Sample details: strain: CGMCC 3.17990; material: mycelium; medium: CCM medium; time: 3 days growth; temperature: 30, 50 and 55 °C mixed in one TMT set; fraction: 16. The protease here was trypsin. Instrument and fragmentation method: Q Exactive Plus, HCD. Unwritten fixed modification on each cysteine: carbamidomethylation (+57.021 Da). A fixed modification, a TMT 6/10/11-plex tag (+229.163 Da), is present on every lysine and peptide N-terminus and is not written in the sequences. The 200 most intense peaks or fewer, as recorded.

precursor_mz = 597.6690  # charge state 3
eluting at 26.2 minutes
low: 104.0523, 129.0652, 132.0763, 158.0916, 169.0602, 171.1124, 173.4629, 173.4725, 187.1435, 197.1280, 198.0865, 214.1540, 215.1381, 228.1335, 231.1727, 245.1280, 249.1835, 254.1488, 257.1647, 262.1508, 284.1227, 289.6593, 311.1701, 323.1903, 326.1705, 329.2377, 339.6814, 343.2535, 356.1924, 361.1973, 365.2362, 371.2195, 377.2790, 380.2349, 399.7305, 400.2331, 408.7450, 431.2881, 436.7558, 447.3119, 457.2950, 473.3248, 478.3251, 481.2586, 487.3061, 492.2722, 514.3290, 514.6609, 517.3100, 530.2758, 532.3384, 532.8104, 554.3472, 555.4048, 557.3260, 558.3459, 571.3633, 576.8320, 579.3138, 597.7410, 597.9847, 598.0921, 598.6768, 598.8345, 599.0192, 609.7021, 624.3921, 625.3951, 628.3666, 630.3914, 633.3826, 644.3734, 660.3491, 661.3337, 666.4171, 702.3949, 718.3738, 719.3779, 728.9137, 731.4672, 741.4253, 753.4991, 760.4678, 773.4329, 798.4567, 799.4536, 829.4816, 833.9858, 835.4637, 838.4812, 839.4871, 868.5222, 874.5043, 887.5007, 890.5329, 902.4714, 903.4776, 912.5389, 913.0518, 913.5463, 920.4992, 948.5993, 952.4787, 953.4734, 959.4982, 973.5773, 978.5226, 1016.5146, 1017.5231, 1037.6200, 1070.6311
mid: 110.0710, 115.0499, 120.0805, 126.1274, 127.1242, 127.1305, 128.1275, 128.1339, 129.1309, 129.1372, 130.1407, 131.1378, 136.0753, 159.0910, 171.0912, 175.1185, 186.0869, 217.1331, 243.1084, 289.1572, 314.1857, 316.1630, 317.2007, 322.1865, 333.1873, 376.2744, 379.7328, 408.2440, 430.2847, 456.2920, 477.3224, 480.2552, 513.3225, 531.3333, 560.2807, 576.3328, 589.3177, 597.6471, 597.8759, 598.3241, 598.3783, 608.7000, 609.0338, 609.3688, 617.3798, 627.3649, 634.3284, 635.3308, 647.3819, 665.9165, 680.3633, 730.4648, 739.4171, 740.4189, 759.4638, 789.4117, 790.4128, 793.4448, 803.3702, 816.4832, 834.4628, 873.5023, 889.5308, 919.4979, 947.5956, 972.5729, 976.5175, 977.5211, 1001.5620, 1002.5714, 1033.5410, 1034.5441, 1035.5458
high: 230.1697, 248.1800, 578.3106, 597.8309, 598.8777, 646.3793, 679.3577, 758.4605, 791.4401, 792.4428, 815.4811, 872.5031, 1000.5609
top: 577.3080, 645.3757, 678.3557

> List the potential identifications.
SLTNLGGQITPFASR (secure)

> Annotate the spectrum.
y1+ +R 175.1185, y2+ +S 262.1508, y3+ +A 333.1873, y4+ +F 480.2552, y5+ +P 577.3080, y5++ 289.1572, y6+ +T 678.3557, y6++ 339.6814, y7+ +I 791.4401, y8+ +Q 919.4979, y9+ +G 976.5175, y10+ +G 1033.5410, y14+++ 492.2722, b1+ +S 317.2007, b2+ +L 430.2847, b3+ +T 531.3333, b4+ +N 645.3757, b5+ +L 758.4605, b6+ +G 815.4811, b7+ +G 872.5031, b8+ +Q 1000.5609, y1-NH3+ 158.0916, y3-NH3+ 316.1630, y5-NH3+ 560.2807, y6-H2O+ 660.3491, y6-NH3+ 661.3337, y7-H2O+ 773.4329, y8-NH3+ 902.4714, y9-NH3+ 959.4982, y10-NH3+ 1016.5146, b3-H2O+ 513.3225, b4-H2O+ 627.3649, b6-NH3+ 798.4567, a4+ 617.3798, a5+ 730.4648, int GG 115.0499, int LG 171.1124, int GQ 186.0869, int LT-CO 187.1435, int LT-H2O 197.1280, int LT 215.1381, int PF-CO 217.1331, int NL 228.1335, int GGQ 243.1084, int PF 245.1280, int LGGQ 356.1924, imm F 120.0805, whole tag 230.1697, reporter 126.1274, reporter 127.1242, reporter 127.1305, reporter 128.1275, reporter 128.1339, reporter 129.1309, reporter 129.1372, reporter 130.1407, reporter 131.1378, whole tag M+1 231.1727, y5++ M+1 289.6593, b2+ M+1 431.2881, y4+ M+1 481.2586, b3-H2O+ M+1 514.3290, b3+ M+1 532.3384, y5+ M+1 578.3106, y5+ M+2 579.3138, b4-H2O+ M+1 628.3666, b4+ M+1 646.3793, b4+ M+2 647.3819, y6+ M+1 679.3577, y6+ M+2 680.3633, a5+ M+1 731.4672, b5+ M+1 759.4638, b5+ M+2 760.4678, y7+ M+1 792.4428, y7+ M+2 793.4448, b6+ M+1 816.4832, b7+ M+1 873.5023, b7+ M+2 874.5043, y8-NH3+ M+1 903.4776, y8+ M+1 920.4992, y9+ M+1 977.5211, y9+ M+2 978.5226, b8+ M+1 1001.5620, b8+ M+2 1002.5714, y10-NH3+ M+1 1017.5231, y10+ M+1 1034.5441, y10+ M+2 1035.5458